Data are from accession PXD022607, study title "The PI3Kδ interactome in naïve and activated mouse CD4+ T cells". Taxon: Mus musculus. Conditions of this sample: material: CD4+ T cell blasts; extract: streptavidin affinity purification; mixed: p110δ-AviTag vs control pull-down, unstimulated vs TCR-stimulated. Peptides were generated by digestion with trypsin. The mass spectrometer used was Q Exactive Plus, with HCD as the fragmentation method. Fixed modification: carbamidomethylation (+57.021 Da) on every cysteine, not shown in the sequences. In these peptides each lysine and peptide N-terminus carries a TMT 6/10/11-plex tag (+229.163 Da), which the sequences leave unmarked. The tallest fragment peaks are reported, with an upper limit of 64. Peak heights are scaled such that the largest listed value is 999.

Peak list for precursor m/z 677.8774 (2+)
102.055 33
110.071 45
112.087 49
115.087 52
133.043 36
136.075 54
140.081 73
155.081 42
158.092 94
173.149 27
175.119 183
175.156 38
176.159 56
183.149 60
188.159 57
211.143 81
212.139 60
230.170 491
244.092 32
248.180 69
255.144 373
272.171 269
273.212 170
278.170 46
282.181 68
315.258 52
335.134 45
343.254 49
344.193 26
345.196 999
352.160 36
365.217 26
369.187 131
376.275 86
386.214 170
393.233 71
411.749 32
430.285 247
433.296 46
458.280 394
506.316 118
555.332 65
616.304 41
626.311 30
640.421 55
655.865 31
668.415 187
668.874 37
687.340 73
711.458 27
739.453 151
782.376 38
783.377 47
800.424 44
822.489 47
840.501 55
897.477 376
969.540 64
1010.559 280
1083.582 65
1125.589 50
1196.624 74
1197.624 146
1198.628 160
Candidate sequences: {"DLPLATENPR": "99%"}
Modified residues: only the fixed ones | Chemical formula: C56[13C]4H100N15[15N]O19 | Calculated mass: 1353.7455 Da | Error: -3.9 ppm | Explained intensity: 73% | Bond coverage: 9 of 9 | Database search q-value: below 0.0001
Peak identities: {"175.119": "y1", "272.171": "y2", "386.214": "y3", "616.304": "y5", "687.340": "y6", "800.424": "y7", "897.477": "y8", "1010.559": "y9", "345.196": "b1", "458.280": "b2", "555.332": "b3", "668.415": "b4", "739.453": "b5", "840.501": "b6", "969.540": "b7", "1083.582": "b8", "158.092": "y1-NH3", "255.144": "y2-NH3", "369.187": "y3-NH3", "822.489": "b6-H2O", "430.285": "a2", "640.421": "a4", "711.458": "a5", "668.874": "p-H2O^2", "183.149": "int(LP-CO)", "211.143": "int(LP)", "244.092": "int(EN)", "282.181": "int(PLA)", "626.311": "int(PLATEN)", "102.055": "Imm-E", "112.087": "Imm-R-NH3", "230.170": "intact tag"}